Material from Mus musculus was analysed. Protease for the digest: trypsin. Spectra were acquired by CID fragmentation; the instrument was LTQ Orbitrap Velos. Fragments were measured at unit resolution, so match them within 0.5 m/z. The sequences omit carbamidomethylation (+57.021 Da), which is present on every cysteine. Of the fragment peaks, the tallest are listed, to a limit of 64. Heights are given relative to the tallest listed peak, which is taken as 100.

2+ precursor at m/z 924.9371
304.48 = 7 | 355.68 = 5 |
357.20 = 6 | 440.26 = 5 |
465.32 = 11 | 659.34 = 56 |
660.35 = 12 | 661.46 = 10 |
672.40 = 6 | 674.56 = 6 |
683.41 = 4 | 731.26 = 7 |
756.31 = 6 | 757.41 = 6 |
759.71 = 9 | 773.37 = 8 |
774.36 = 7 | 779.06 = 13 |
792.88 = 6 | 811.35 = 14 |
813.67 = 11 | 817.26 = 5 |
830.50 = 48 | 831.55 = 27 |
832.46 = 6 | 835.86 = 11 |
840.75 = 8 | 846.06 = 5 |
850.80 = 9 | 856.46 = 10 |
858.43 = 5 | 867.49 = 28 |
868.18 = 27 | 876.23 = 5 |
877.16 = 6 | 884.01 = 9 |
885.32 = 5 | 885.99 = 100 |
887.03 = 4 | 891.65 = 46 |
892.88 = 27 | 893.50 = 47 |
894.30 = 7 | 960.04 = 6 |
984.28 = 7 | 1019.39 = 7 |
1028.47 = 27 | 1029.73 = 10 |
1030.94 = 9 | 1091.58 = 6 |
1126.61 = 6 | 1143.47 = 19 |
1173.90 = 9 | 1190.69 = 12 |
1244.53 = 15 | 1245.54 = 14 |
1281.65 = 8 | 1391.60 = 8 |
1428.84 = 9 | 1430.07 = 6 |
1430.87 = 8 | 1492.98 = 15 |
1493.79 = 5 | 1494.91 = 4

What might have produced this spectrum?
DLKTM(+15.99)TDVVGNPEEER 0.99

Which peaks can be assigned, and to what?
659.34 is y5+ | 830.50 is y7+ | 867.49 is y15++ | 831.55 is y7+ isotope | 1028.47 is y9+ | 1143.47 is y10+ | 1244.53 is y11+ | 811.35 is y14++ | 1245.54 is y11+ isotope | 1190.69 is b11+ | 660.35 is y5+ isotope | 465.32 is y8++ | 1391.60 is y12+ | 773.37 is y6+ | 1019.39 is b9+ | 357.20 is b3+ | 1126.61 is y10-NH3+ | 756.31 is y6-NH3+ | 440.26 is b4-H2O+

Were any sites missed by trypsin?
1: after K3.

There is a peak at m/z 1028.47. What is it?
At m/z 1028.47: y9+, corresponding to the last 9 residues (VVGNPEEER), charge 1+.